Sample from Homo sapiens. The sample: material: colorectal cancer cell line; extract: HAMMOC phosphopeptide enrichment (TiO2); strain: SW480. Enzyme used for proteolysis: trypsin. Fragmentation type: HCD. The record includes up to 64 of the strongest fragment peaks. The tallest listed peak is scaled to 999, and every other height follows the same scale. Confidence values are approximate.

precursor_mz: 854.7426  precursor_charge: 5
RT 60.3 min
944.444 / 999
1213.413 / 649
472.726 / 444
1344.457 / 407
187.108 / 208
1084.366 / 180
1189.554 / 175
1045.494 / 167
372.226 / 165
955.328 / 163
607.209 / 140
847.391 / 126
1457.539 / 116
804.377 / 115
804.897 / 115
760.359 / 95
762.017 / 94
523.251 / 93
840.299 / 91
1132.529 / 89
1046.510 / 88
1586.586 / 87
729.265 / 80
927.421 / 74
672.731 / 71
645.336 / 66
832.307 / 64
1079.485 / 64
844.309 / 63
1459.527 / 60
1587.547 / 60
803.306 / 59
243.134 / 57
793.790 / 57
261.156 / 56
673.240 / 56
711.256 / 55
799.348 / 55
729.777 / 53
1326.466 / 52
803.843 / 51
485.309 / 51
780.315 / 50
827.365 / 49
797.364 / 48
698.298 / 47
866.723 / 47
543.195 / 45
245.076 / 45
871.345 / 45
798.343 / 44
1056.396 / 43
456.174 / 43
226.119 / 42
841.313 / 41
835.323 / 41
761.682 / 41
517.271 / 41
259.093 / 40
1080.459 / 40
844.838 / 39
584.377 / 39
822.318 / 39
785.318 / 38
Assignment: DLHDDDEDEEMLETADGESMNTEESNQGSTPSDQQQNK at M+1
Reliability: 85%
Modified residues: none; Elemental formula: C165H254N48O81S2; Matched intensity: 69%; Bonds covered: 18 of 37
Annotated peaks: 944.444 is y8, 1213.413 is b10, 472.726 is y8(2+), 1344.457 is b11, 1084.366 is b9, 1189.554 is y11, 1045.494 is y9, 955.328 is b8, 607.209 is b10(2+), 847.391 is y7, 1457.539 is b12, 760.359 is y6, 523.251 is y9(2+), 840.299 is b7, 1132.529 is y10, 1586.586 is b13, 729.265 is b12(2+), 927.421 is y8-NH3, 672.731 is b11(2+), 645.336 is y5, 844.309 is b14(2+), 243.134 is internal-LE, 793.790 is b13(2+), 261.156 is y2, 711.256 is b6, 245.076 is internal-DE, 835.323 is b14-H2O(2+), 517.271 is y4, 259.093 is internal-EE